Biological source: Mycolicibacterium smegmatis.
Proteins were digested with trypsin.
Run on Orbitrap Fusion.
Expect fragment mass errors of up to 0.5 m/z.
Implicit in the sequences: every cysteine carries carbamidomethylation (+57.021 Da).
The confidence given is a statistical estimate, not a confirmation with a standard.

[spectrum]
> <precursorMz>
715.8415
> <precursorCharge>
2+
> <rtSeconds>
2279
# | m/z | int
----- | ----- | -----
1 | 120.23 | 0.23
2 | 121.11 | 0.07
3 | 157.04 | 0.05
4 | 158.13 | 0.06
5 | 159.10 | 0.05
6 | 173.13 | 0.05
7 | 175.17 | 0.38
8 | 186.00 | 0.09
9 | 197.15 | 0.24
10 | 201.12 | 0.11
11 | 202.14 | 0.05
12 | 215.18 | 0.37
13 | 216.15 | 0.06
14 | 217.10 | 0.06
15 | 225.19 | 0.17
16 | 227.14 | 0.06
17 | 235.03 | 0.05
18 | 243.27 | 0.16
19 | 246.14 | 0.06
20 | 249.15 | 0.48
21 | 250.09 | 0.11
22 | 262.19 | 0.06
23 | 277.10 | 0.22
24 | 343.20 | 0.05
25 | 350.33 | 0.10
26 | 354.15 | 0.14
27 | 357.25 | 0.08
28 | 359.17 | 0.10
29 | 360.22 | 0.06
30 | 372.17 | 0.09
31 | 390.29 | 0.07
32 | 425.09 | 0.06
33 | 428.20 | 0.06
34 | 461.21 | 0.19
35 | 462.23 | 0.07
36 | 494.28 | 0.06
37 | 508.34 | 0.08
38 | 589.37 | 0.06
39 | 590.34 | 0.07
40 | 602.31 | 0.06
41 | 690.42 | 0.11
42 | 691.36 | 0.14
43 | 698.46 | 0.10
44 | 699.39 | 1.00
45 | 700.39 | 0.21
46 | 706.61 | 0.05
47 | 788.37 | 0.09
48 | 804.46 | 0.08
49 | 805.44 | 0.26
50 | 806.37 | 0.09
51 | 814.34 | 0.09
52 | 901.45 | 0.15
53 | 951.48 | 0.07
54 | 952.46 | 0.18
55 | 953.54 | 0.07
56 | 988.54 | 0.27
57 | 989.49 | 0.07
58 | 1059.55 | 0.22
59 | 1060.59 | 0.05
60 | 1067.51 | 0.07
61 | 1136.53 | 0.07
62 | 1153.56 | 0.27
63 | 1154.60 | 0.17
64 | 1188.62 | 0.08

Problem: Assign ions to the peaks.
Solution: 175.17 = y1+ +R, 246.14 = y2+ +A, 359.17 = y3+ +L, 602.31 = y5+ +QD, 699.39 = y6+ +P, 350.33 = y6++, 814.34 = y7+ +D, 901.45 = y8+ +S, 988.54 = y9+ +S, 1059.55 = y10+ +A, 1188.62 = y11+ +E, 243.27 = b2+ +EL, 372.17 = b3+ +E, 158.13 = y1-NH3+, 225.19 = b2-H2O+, 354.15 = b3-H2O+, 215.18 = a2+, 589.37 = a6+, 700.39 = y6+ 13C, 989.49 = y9+ 13C, 1060.59 = y10+ 13C

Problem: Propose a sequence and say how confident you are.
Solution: ELEASSDPQDLAR - almost certain

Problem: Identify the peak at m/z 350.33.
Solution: You are looking at y6++ at m/z 350.33, which corresponds to the last 6 residues (PQDLAR), charge 2+.